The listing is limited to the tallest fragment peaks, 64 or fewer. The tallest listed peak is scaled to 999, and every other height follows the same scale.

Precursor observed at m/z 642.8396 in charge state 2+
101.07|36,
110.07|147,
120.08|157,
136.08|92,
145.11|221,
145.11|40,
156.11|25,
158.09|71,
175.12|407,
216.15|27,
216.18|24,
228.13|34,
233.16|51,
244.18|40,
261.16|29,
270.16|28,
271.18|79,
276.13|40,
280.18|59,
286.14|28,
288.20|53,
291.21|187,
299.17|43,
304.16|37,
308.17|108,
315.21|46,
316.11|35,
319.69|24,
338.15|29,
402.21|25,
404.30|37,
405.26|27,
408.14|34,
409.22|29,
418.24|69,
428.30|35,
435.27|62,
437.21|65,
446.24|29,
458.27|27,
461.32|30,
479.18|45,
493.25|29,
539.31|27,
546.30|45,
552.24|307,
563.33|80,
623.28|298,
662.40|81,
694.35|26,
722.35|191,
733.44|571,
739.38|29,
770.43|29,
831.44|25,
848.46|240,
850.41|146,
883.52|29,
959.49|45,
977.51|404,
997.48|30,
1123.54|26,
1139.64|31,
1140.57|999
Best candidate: (+144.10)-YEDAVQFIR (confidence 99%)
Modifications: an iTRAQ 4-plex tag on the N-terminus
Share of listed intensity explained: 67%
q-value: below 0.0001
Neutral mass: 1283.665 Da
Peaks accounted for:
175.12: y1
288.20: y2
435.27: y3
563.33: y4
662.40: y5
733.44: y6
848.46: y7
977.51: y8
308.17: b1
437.21: b2
552.24: b3
623.28: b4
722.35: b5
850.41: b6
997.48: b7
158.09: y1-NH3
271.18: y2-NH3
418.24: y3-NH3
546.30: y4-NH3
831.44: y7-NH3
959.49: y8-H2O
280.18: a1
409.22: a2
694.35: a5
228.13: internal VQ
233.16: internal FI-CO
261.16: internal FI
276.13: internal QF
286.14: internal DAV
299.17: internal AVQ
316.11: internal EDA
446.24: internal AVQF
101.07: imm Q
120.08: imm F
136.08: imm Y
145.11: whole tag

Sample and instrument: Species sampled: Mus musculus. Recorded for this sample: material: sperm; itraq mix: Cmtm4 knockout and wild type. Peptides were produced with trypsin as the protease. Mass spectrometer: Q Exactive.